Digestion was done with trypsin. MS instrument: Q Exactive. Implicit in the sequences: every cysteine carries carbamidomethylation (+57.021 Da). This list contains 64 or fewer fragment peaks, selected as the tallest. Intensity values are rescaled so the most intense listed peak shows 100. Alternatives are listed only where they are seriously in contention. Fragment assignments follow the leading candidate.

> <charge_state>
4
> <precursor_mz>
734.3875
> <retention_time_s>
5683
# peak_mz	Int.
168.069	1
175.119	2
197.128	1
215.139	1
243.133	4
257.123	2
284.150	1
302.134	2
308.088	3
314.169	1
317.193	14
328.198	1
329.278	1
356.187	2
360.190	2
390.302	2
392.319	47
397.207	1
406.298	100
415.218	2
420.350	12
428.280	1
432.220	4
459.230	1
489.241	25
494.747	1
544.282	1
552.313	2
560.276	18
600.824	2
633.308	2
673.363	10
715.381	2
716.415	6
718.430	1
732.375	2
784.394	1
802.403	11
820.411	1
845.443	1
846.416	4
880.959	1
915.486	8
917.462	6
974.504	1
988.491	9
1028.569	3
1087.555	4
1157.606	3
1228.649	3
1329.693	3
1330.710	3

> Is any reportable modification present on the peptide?
Reportable modification: yes; deamidation on N26.

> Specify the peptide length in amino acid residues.
Residue count: 29.

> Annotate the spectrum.
175.119 y1, 317.193 y3, 432.220 y4, 489.241 y5, 560.276 y6, 673.363 y7, 802.403 y8, 915.486 y9, 1028.569 y10, 1157.606 y11, 1228.649 y12, 356.187 b5, 552.313 b7, 715.381 b8, 846.416 b9, 917.462 b10, 988.491 b11, 1087.555 b12, 1329.693 b14, 784.394 y8-H2O, 328.198 a5, 257.123 internal GAGA, 302.134 internal TAE, 314.169 internal AEI, 360.190 internal PVY, 415.218 internal LTAE, 633.308 internal PVYMAA

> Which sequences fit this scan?
1) VGAGAPVYMAAVLEYLTAEILELAGN(deam)AAR (99%)

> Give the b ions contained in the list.
b5, b7, b8, b9, b10, b11, b12 and b14.